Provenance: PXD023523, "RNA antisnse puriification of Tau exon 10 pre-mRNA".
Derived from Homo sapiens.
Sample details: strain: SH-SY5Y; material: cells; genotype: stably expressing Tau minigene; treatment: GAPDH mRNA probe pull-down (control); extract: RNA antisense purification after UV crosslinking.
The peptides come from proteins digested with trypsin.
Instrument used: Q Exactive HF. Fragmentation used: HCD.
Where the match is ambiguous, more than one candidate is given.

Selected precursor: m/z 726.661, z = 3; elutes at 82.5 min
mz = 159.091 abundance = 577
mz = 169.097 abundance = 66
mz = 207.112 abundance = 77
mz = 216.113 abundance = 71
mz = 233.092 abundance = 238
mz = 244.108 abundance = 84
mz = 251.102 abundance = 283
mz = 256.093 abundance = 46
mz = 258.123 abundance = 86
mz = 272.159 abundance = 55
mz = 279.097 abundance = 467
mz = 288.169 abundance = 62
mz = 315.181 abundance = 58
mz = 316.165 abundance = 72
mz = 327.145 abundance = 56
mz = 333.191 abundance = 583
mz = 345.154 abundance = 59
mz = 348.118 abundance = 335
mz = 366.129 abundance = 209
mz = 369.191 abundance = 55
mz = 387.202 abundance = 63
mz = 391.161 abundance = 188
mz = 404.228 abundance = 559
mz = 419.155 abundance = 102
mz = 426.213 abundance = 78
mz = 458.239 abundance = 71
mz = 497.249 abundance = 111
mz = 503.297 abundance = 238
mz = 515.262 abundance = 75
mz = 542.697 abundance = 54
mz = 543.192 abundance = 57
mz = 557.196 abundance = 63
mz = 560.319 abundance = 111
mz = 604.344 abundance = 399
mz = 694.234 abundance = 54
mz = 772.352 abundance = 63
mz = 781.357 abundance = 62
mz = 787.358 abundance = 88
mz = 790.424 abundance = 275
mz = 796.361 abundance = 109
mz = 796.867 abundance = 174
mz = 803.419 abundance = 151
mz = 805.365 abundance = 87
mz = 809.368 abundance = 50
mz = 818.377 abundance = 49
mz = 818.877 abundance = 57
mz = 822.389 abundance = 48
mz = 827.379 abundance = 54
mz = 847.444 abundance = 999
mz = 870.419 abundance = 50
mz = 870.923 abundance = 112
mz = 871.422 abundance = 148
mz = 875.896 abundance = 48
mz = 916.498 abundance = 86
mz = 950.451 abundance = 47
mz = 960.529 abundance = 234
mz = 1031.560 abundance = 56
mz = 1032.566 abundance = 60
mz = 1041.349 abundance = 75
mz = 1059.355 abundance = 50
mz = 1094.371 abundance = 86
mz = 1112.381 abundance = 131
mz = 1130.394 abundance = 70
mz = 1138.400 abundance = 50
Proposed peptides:
1. YDSAPATDGSGTALGWTVAWK and an aluminium ion in place of three protons (+23.958 Da), position not fixed by the fragments 90%
Protein match: Streptavidin (P22629); Position in protein: 84-104; Observed mass: 2176.961 Da
Ion assignments:
847.444	y7
333.191	y2
159.091	immonium W
404.228	y3
279.097	b2
604.344	y5
348.118	b3-H2O
251.102	a2
790.424	y6
503.297	y4
960.529	y8
366.129	b3
419.155	b4-H2O
787.358	y15 2+
258.123	internal-AW
244.108	internal-GW
316.165	y2-NH3
216.113	internal-GW-CO
458.239	internal-LGWT
169.097	internal-AP
387.202	y3-NH3
1032.566	y9 13C
345.154	internal-GWT
315.181	y2-H2O
1031.560	y9
327.145	internal-GWT-H2O
272.159	internal-TVA
950.451	y19 2+